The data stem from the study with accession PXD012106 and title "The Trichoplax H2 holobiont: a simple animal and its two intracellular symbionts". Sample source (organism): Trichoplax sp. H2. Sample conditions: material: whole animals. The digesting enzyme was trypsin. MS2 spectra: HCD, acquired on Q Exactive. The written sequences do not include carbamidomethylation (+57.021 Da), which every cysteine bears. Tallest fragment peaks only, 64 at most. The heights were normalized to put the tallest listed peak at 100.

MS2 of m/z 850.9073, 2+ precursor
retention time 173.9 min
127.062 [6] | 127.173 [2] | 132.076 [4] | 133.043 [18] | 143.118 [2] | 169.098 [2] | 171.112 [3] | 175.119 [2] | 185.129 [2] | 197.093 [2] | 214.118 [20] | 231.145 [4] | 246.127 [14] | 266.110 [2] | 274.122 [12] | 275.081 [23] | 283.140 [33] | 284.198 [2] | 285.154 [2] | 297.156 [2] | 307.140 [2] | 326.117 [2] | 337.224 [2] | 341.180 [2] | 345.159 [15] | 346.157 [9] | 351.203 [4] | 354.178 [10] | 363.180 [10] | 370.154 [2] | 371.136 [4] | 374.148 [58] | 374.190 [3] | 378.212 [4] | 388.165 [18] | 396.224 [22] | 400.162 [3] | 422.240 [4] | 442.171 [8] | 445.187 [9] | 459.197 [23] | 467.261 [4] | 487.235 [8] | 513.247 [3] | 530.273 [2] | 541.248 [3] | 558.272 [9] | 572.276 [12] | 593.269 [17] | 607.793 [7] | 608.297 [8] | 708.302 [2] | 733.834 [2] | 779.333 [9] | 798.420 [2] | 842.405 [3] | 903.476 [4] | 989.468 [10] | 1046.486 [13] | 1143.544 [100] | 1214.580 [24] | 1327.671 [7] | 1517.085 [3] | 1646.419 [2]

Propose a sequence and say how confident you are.
VNCIAPGPIADTEGMR, firm, 99%

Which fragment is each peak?
175.12 -> y1, 363.18 -> y3, 593.27 -> y5, 708.30 -> y6, 779.33 -> y7, 989.47 -> y9, 1046.49 -> y10, 1143.54 -> y11, 572.28 -> y11²⁺, 1214.58 -> y12, 607.79 -> y12²⁺, 1327.67 -> y13, 214.12 -> b2, 374.15 -> b3, 487.24 -> b4, 558.27 -> b5, 197.09 -> b2-NH3, 541.25 -> b5-NH3, 346.16 -> a3, 530.27 -> a5, 169.10 -> internal-AP, 185.13 -> internal-IA, 246.13 -> internal-CI-CO, 274.12 -> internal-CI, 275.08 -> internal-NC, 345.16 -> internal-CIA, 388.17 -> internal-NCI, 459.20 -> internal-NCIA, 133.04 -> immonium C(cam), 608.30 -> y12²⁺+i

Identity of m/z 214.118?
The identity of the m/z 214.118 peak is b2: the first 2 residues (VN), charge 1+.

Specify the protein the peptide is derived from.
Peroxisomal 2,4-dienoyl-CoA reductase [(3E)-enoyl-CoA-producing] (TRIADDRAFT_31628, B3S9I0, Trichoplax adhaerens), residues 198 to 213.

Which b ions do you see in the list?
b2, b3, b4 and b5.